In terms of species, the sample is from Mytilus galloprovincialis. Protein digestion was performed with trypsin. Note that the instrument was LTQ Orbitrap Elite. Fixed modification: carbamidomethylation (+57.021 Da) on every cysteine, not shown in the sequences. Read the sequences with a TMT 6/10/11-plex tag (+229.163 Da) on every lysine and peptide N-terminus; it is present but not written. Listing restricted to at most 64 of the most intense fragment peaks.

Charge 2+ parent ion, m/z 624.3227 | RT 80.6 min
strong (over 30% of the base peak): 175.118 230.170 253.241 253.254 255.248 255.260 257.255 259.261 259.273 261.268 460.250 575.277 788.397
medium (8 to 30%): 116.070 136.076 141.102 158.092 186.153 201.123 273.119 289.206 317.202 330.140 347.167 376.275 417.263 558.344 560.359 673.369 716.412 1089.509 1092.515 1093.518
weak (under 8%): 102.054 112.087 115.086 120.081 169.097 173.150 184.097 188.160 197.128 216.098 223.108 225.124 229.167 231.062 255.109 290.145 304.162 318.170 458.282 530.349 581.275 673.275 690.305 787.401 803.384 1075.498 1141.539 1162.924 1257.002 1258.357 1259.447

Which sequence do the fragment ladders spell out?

With a charge of 2+, the precursor at m/z 624.3227 amounts to 1246.631 Da as a neutral molecule.

We read the y series from the C-terminus, starting from water plus a proton (19.018):
y1 175.118: +156.100 = R
y2 290.145: +115.027 = D
y3 347.167: +57.022 = G
y4 460.250: +113.083 = L/I
y5 575.277: +115.027 = D
y6 690.305: +115.028 = D
y7 803.384: +113.079 = L/I
From: last y ion; to: whole peptide (MH+); difference: 444.25 = a gap that could be N + T, or Q + S, after taking off the terminal +229.16

b ladder as read from the N-terminus, with a proton (1.007) as the base:
b1 317.202: +316.195 = S with the terminal +229.16
b3 558.344: +241.142 = a gap that could be L/I + Q
b4 673.369: +115.025 = D
b5 788.397: +115.028 = D

The complement of y 803.384 lies 128.06 from b 317.202: Q

Calculated mass 1246.636 Da; matched peptide SQLDDIGDR. The steps do not tell L from I, so the letters chosen there are not shown by the ladders.

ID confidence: confident
Fragment ions:
175.12: y1 +R
290.15: y2 +D
347.17: y3 +G
460.25: y4 +I
575.28: y5 +D
690.31: y6 +D
803.38: y7 +L
317.20: b1 +S
558.34: b3 +QL
673.37: b4 +D
788.40: b5 +D
158.09: y1-17
273.12: y2-17
330.14: y3-17
673.28: y6-17
289.21: a1
417.26: a2
530.35: a3
112.09: immonium R-17
230.17: intact tag